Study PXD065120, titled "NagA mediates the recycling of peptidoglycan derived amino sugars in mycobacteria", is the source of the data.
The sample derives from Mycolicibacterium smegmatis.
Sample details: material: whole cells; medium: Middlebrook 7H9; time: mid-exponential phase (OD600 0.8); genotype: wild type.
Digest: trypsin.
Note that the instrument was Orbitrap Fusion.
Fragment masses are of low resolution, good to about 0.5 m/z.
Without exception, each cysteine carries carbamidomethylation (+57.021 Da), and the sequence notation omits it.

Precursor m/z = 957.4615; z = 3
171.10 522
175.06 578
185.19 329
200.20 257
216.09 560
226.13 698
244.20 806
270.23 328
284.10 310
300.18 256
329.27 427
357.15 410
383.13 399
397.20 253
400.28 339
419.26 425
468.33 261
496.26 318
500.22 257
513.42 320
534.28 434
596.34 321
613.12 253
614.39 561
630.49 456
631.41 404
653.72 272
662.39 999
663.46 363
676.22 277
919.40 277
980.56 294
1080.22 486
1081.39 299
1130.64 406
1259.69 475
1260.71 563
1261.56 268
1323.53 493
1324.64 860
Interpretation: SQLALTWGTETFIVPQM(+15.99)SNTDDMIR, probability 0.90
Mass error: +0.0 ppm
Matched intensity: 36%
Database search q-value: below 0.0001
Protein match: Pyruvate kinase (pyk, I7GAS3)
Organism: Mycolicibacterium smegmatis
Residues whose order the peaks leave open: S1-Q2, W7-V14, P15-D21, M23-I24
Fragment ions: y11++ at 662.39; y1 at 175.06; b6 at 614.39; b2 at 216.09; y11 at 1323.53; y4 at 534.28; b3 at 329.27; y3 at 419.26; b4 at 400.28; y2-H2O at 270.23; b6-H2O at 596.34; b5 at 513.42; b5-NH3 at 496.26